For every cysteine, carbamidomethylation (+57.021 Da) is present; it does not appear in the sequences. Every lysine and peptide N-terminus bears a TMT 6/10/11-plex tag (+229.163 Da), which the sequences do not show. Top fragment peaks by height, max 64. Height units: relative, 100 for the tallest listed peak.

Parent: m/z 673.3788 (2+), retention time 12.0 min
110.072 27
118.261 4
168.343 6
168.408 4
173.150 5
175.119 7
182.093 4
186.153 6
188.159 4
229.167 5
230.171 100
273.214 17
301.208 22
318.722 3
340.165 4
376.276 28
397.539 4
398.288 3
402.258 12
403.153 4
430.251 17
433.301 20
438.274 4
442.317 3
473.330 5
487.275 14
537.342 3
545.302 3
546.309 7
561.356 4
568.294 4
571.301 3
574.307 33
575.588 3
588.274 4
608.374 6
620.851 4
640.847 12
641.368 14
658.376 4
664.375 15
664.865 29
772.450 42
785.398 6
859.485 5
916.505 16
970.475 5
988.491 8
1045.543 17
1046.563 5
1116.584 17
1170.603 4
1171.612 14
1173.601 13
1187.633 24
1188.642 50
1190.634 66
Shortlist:
  AEGSPNQGK	high
Mods: only the fixed ones
Formula: C51[13C]8H98N14[15N]2O19
Matched intensity: 53%
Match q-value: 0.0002
Order not shown by the fragments: P5-N6
Fragment assignments:
m/z 230.171: whole tag
m/z 772.450: y5
m/z 574.307: b4
m/z 664.865: prec-NH3²⁺
m/z 376.276: y1
m/z 301.208: b1
m/z 433.301: y2
m/z 1045.543: y8
m/z 430.251: b2
m/z 273.214: a1
m/z 916.505: y7
m/z 664.375: prec-H2O²⁺
m/z 487.275: b3
m/z 402.258: a2
m/z 546.309: a4
m/z 785.398: b6
m/z 859.485: y6
m/z 970.475: b8
m/z 658.376: y4-NH3
m/z 561.356: y3

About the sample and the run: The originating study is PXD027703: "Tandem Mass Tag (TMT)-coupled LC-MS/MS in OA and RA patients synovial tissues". Sample source (organism): Homo sapiens. Sample details: run type: fraction series; material: synovial tissue; mixed groups: rheumatoid arthritis pools and osteoarthritis pools; extract: high pH reversed-phase peptide fraction. The protease used was trypsin. MS instrument: Q Exactive | fragmentation: HCD.